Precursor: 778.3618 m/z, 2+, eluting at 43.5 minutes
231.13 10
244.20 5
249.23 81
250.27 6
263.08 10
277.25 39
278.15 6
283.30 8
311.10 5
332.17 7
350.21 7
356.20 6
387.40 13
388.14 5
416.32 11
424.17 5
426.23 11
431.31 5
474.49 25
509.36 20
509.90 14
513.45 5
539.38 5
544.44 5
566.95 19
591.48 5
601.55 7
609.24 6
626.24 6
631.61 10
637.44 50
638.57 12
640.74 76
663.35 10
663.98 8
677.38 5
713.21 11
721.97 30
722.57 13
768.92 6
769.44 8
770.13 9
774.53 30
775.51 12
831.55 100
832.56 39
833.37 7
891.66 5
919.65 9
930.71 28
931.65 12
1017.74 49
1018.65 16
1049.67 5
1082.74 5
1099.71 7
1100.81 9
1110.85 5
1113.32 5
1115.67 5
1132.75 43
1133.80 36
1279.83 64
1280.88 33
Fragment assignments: 831.55 [y_7]; 249.23 [a_2]; 640.74 [y_11^2]; 1279.83 [y_11]; 637.44 [y_5]; 1017.74 [y_9]; 1132.75 [y_10]; 277.25 [b_2]; 832.56 [y_7 M+1]; 1133.80 [y_10 M+1]; 1280.88 [y_11 M+1]; 721.97 [y_12^2]; 774.53 [y_6]; 930.71 [y_8]; 474.49 [y_4]; 509.36 [y_9^2]; 566.95 [y_10^2]; 1018.65 [y_9 M+1]; 387.40 [y_3]; 931.65 [y_8 M+1]; 638.57 [y_5 M+1]; 775.51 [y_6 M+1]; 416.32 [y_7^2]; 713.21 [y_12-H2O^2]; 631.61 [y_11-H2O^2]; 231.13 [y_2]; 919.65 [b_8]; 388.14 [y_6^2]; 539.38 [b_4]; 1115.67 [y_10-NH3]; 1082.74 [b_9]; 891.66 [a_8]
ID: LYFDSVGHYSRPD
How sure: very high, 99%
Also possible: -
Modified residues: none
Precursor error: -0.8 ppm
Bond coverage: 11 of 12
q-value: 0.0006
Order not fixed by the main ion series: P12-D13

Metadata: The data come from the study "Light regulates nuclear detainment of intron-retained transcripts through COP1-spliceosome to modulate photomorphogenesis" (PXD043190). Sample organism: Arabidopsis thaliana. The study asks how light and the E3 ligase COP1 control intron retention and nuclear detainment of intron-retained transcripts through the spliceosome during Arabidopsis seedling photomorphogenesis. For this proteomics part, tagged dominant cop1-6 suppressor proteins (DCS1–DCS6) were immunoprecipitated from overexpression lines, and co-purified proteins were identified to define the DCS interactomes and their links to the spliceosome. Sample details: genotype: DCS4 overexpression (Flag tag); treatment: immunoprecipitation bait DCS4 (Flag tag). The protein sample was treated with trypsin for digestion. These are HCD spectra acquired on Orbitrap Fusion. Expect fragment mass errors of up to 0.5 m/z.